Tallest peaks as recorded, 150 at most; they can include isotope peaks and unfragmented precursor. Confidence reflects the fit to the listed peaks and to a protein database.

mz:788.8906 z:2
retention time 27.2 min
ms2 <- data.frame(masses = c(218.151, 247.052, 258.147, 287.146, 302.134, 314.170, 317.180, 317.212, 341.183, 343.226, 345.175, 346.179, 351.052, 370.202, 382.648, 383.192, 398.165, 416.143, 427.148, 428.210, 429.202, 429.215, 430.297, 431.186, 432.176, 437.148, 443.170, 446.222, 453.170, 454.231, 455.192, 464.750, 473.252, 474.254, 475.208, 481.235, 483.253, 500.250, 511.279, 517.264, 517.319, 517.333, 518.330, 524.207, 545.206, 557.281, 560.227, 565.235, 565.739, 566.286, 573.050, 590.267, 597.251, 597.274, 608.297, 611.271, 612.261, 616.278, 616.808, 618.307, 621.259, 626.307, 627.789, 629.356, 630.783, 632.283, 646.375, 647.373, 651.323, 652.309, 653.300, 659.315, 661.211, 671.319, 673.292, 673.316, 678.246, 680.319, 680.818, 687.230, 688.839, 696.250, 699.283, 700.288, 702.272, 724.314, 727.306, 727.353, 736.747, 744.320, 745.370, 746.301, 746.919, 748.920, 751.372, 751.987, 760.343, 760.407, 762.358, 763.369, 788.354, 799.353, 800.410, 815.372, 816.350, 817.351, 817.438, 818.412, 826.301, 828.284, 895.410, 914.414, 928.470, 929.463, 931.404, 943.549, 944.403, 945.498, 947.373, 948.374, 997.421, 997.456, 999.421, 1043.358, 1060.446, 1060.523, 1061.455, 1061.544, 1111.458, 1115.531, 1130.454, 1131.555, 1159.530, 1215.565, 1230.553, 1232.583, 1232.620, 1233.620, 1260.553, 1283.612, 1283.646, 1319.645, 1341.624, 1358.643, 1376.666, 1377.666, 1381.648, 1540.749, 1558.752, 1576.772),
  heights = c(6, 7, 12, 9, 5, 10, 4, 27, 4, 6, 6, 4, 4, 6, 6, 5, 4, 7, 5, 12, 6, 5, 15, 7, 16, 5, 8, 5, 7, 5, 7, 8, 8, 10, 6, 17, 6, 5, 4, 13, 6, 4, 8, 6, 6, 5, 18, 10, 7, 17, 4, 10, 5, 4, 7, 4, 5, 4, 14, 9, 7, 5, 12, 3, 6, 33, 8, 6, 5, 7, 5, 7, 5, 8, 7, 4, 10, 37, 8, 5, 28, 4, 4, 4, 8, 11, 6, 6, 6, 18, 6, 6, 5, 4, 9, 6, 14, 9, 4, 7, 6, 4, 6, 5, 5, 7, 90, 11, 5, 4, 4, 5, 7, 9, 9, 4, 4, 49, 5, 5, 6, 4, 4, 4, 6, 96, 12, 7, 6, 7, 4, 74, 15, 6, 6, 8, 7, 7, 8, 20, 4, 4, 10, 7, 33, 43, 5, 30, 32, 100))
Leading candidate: SIGSTADQGNESIVAK
Estimated confidence: 99%
PTMs: none | Monoisotopic mass: 1575.7740 Da | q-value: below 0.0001 | Observed mass: 1575.767 Da
Identified fragments: y2 218.151, b3 258.147, a4 317.180, y3 317.212, b4 345.175, b5-H2O 428.210, b5-H2O+i 429.215, y4 430.297, b5 446.222, y9²⁺ 473.252, b6 517.264, y5 517.333, y11-H2O²⁺ 557.281, y11²⁺ 566.286, y12-NH3²⁺ 608.297, y12²⁺ 616.808, y6-NH3 629.356, b7 632.283, y6 646.375, y6+i 647.373, y13-H2O²⁺ 651.323, y14-NH3²⁺ 680.319, y14-NH3²⁺+i 680.818, y14²⁺ 688.839, y15²⁺ 745.370, b8 760.343, y7 760.407, b9-H2O 799.353, y8-NH3 800.410, b9 817.351, y8 817.438, y9-NH3 928.470, b10 931.404, y9 945.498, b11 1060.446, y10 1060.523, b12-NH3 1130.454, y11 1131.555, y12-NH3 1215.565, y12 1232.620, y12+i 1233.620, b13 1260.553, y13 1319.645, b14-H2O 1341.624, y14-H2O 1358.643, y14 1376.666, y14+i 1377.666, precursor 1576.772

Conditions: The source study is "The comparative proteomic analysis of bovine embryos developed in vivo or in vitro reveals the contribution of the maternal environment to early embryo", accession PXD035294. This sample is of Bos taurus origin. Conditions of this sample: material: pool of 4 embryos; time: 4-6 cell stage. Digestion was done with trypsin. The mass spectrometer was timsTOF.